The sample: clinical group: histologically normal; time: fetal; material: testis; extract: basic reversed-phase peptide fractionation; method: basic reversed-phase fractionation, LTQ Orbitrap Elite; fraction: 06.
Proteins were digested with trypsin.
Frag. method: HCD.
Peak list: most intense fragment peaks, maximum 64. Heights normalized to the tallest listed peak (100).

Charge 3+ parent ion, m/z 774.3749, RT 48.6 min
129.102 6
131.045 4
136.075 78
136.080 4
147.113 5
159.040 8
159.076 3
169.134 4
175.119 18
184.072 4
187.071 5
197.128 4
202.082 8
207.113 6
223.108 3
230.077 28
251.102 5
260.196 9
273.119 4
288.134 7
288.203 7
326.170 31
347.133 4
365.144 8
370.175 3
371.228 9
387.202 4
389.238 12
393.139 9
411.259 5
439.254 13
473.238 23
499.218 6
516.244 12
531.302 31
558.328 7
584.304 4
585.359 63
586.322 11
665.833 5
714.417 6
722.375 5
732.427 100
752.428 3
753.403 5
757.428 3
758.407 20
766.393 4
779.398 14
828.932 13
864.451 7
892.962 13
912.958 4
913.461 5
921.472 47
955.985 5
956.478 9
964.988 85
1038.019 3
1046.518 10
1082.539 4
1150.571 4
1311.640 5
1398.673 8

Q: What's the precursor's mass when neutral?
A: Applying (m/z − 1.00728) × 3 yields 2320.103 Da.

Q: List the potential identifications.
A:
1. [+43.0058]-DAYSGGAVNLYHVREDGWIR	very high

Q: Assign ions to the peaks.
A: y1 (175.119), y2 (288.203), y4 (531.302), y9++ (584.304), y10++ (665.833), y11++ (722.375), y12++ (779.398), y13++ (828.932), y14++ (864.451), y15++ (892.962), y16++ (921.472), y17++ (964.988), y18++ (1046.518), b1 (159.040), b2 (230.077), b3 (393.139), y7-H2O (913.461), y9-NH3 (1150.571), y16-NH3++ (912.958), y17-H2O++ (955.985), y17-NH3++ (956.478), a1 (131.045), a2 (202.082), a3 (365.144), internal YS-CO (223.108), internal YS (251.102), internal SGGA (273.119), Imm-Y (136.075)

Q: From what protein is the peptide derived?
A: Proteasome subunit beta type-5 (PSMB5, P28074), residues 226 to 245.